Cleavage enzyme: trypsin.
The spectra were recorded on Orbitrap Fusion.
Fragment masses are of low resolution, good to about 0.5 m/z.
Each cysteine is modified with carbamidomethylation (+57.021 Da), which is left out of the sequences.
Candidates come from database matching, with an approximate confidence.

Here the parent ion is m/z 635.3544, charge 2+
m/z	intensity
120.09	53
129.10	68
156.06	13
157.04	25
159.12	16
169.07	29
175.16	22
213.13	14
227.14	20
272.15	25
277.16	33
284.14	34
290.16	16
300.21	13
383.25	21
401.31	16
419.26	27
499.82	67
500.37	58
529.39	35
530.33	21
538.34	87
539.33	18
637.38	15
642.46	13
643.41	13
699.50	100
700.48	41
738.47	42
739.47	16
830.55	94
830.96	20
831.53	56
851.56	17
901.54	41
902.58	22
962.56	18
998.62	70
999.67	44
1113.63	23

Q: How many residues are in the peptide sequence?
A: The peptide is 12 residues long.

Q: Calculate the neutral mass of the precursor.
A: The neutral mass is 1268.694 Da, from (m/z − 1.00728) × 2.

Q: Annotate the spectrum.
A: y1 175.16, y3 401.31, y4 529.39, y5 642.46, y6 699.50, y7 830.55, y8 901.54, y9 998.62, y9^2 499.82, y10 1113.63, b2 157.04, b3 272.15, y3-H2O 383.25, a2 129.10, y6+i 700.48, y8+i 902.58, y9+i 999.67

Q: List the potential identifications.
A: GVDPAMGIQLLR, very high

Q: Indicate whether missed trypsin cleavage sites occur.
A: None.

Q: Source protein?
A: succinate dehydrogenase (Nmar_0261, A9A329), residues 230 to 241.

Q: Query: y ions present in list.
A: y1, y3, y4, y5, y6, y7, y8, y9 and y10.

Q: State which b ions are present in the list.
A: b2 and b3.